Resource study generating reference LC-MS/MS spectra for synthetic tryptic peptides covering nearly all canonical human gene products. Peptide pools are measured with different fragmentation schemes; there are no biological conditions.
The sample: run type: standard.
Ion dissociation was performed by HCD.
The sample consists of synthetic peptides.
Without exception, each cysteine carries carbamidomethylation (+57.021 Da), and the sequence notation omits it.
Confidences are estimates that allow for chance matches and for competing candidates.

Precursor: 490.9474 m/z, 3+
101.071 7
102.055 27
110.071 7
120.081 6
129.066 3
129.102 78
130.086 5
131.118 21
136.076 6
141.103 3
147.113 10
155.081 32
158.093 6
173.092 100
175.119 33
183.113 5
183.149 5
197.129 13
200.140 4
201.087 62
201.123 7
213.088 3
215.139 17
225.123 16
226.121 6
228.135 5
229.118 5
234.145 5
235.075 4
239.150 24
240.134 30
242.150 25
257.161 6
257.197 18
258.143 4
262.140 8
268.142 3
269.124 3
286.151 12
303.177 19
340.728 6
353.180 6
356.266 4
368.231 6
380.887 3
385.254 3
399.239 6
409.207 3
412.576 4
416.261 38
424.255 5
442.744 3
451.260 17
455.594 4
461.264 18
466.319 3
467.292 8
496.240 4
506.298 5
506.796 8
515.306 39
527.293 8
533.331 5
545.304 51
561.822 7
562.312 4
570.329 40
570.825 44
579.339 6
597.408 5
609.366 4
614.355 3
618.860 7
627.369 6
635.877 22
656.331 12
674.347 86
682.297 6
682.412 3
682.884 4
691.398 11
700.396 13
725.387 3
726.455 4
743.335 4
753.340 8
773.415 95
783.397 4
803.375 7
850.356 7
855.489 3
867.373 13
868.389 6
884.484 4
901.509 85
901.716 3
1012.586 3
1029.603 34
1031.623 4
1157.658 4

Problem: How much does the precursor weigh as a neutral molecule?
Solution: By the relation M = (m/z − 1.00728) × 3, M is 1469.820 Da.

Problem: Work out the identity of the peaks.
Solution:
* 175.119 = y1
* 303.177 = y2
* 416.261 = y3
* 545.304 = y4
* 674.347 = y5
* 773.415 = y6
* 901.509 = y7
* 451.260 = y7^2+
* 1029.603 = y8
* 515.306 = y8^2+
* 1157.658 = y9
* 579.339 = y9^2+
* 635.877 = y10^2+
* 424.255 = y10^3+
* 700.396 = y11^2+
* 201.087 = b2
* 570.329 = b5
* 158.093 = y1-17
* 286.151 = y2-17
* 399.239 = y3-17
* 527.293 = y4-18
* 656.331 = y5-18
* 884.484 = y7-17
* 442.744 = y7-17^2+
* 1012.586 = y8-17
* 506.298 = y8-18^2+
* 506.796 = y8-17^2+
* 570.825 = y9-17^2+
* 627.369 = y10-17^2+
* 691.398 = y11-18^2+
* 173.092 = a2
* 201.123 = internal-VE-28
* 229.118 = internal-VE
* 242.150 = internal-LQ
* 257.161 = internal-QK
* 257.197 = internal-KK
* 356.266 = internal-KKV
* 385.254 = internal-QKK
* 101.071 = immonium Q
* 102.055 = immonium E

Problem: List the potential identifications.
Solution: AELQKKVEELQR
P(correct): 0.99